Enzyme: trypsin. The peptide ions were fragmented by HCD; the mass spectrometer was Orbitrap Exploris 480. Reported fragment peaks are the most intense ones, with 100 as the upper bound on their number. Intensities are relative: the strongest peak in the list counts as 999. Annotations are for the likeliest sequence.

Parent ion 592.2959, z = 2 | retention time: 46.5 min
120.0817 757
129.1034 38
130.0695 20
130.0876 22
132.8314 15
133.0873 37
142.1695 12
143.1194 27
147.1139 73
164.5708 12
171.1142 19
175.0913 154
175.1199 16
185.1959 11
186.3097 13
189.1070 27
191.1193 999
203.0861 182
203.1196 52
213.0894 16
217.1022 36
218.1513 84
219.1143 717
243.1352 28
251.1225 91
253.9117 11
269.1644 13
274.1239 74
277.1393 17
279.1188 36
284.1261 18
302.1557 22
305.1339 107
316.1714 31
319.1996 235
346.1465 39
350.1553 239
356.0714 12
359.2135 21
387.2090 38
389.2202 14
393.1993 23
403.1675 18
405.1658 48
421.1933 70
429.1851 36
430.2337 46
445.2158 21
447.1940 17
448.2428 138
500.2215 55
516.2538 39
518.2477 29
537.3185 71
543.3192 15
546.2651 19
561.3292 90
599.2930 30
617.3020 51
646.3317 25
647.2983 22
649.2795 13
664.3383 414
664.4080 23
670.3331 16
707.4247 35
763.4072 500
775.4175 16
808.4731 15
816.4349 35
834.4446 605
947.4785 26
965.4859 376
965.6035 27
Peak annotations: 147.1139 y1, 218.1513 y2, 319.1996 y3, 448.2428 y4, 561.3292 y5, 664.3383 y6, 763.4072 y7, 834.4446 y8, 965.4859 y9, 219.1143 b2, 350.1553 b3, 421.1933 b4, 129.1034 y1-H2O, 130.0876 y1-NH3, 430.2337 y4-H2O, 543.3192 y5-H2O, 646.3317 y6-H2O, 816.4349 y8-H2O, 947.4785 y9-H2O, 191.1193 a2, 393.1993 a4, 143.1194 internal-AV-CO, 171.1142 internal-AV, 175.0913 internal-MA-CO, 189.1070 internal-CI-CO, 203.0861 internal-MA, 217.1022 internal-CI, 243.1352 internal-IE, 251.1225 internal-FM-CO, 274.1239 internal-AVC, 279.1188 internal-FM, 302.1557 internal-MAV, 316.1714 internal-VCI, 346.1465 internal-CIE, 387.2090 internal-AVCI, 405.1658 internal-MAVC, 445.2158 internal-VCIE, 447.1940 internal-CIET, 120.0817 imm. F
What it could be:
1. AFMAVCIETAK - high
Mods: none; Calculated monoisotopic mass: 1182.5777 Da; Precursor error: -0.4 ppm; Intensity explained: 87%; Cleavages seen: 9 of 10; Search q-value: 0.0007; Order not shown by the fragments: A1-F2